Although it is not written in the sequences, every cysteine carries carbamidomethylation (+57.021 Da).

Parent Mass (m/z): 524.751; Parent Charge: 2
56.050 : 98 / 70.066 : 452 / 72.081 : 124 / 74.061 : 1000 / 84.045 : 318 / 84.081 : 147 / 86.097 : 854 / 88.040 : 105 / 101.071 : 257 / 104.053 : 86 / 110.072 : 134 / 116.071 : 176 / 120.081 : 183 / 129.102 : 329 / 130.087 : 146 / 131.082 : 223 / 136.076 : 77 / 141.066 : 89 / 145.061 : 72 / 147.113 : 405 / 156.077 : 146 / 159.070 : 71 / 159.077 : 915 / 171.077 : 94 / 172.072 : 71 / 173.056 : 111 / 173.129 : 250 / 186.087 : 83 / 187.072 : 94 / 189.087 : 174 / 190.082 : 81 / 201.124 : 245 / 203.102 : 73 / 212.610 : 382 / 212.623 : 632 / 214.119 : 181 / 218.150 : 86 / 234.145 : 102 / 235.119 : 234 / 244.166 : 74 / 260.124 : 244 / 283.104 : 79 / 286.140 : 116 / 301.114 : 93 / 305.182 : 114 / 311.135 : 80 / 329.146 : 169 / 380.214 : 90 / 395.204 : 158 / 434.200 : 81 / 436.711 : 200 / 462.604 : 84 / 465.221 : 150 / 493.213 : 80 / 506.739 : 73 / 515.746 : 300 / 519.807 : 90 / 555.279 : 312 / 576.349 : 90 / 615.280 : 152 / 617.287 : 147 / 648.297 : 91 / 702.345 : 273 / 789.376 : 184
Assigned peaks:
147.113  y1 +K
218.150  y2 +A
305.182  y3 +S
555.279  y5 +SY
702.345  y6 +F
789.376  y7 +S
159.077  b2 +TG
260.124  b3 +T
129.102  y1-18
130.087  y1-17
201.124  y2-17
436.711  y8-18^2
465.221  y9-18^2
141.066  b2-18
329.146  b4-18
74.061  a1
131.082  a2
515.746  parent-18^2
171.077  int(TS-18)
189.087  int(TS)
84.081  imm K-17
120.081  imm F
136.076  imm Y
Sequences that fit:
1) TGTSFSYSAK 0.99
Chemical formula: C46H69N11O17
Theoretical neutral mass: 1047.4873 Da
Bonds covered: 7 of 9
From protein: Fatty acid synthase subunit alpha, fungi type (CNAG_02100, J9VSX5)
Protein's organism: Cryptococcus neoformans
Precursor neutral mass: 1047.487 Da

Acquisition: Sample origin: Cryptococcus neoformans VNI. Conditions of this sample: strain: clinical isolate 2807 (VNI); material: cytoplasmic protein extract of yeast cells; medium: minimal medium. The digest was prepared with trypsin. MS/MS acquired on Q Exactive HF.